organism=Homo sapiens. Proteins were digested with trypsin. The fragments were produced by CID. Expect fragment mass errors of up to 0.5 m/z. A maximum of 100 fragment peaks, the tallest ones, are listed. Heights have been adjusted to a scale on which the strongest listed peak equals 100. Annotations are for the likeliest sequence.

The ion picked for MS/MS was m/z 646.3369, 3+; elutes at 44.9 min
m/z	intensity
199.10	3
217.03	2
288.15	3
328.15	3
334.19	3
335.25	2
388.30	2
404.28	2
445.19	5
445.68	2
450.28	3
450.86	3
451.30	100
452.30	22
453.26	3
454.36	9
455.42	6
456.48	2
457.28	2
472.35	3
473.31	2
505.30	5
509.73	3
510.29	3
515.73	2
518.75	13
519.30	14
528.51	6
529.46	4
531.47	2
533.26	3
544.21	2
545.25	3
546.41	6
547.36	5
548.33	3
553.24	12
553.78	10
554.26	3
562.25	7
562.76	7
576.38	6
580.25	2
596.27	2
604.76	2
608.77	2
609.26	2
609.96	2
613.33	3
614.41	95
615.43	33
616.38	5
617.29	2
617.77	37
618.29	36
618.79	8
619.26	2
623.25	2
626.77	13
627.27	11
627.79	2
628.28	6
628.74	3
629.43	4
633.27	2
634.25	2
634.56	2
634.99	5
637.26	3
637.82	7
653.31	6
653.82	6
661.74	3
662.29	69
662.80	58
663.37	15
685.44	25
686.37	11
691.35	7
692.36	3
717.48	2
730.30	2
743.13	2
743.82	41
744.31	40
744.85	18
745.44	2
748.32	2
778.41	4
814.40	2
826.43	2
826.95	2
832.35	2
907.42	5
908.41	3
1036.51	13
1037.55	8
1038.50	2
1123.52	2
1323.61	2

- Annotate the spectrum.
  451.30 [y_1]; 614.41 [y_2]; 662.29 [b_10²⁺]; 743.82 [b_11²⁺]; 617.77 [b_9-H2O²⁺]; 615.43 [y_2 isotope]; 685.44 [y_3]; 452.30 [y_1 isotope]; 626.77 [b_9²⁺]; 518.75 [b_7²⁺]; 1036.51 [b_7]; 553.24 [b_8-H2O²⁺]; 686.37 [y_3 isotope]; 454.36 [b_6²⁺]; 1037.55 [b_7 isotope]; 562.25 [b_8²⁺]; 691.35 [b_4]; 576.38 [b_3]; 907.42 [b_6]; 505.30 [b_2]; 778.41 [b_5]; 908.41 [b_6 isotope]; 692.36 [b_4 isotope]; 1123.52 [b_8]; 580.25 [y_7²⁺]; 1323.61 [b_10]

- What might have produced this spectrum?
  (tmtpro)-SIADSEESEAYK(tmtpro)
Conf.: secure

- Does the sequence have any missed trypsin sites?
  No.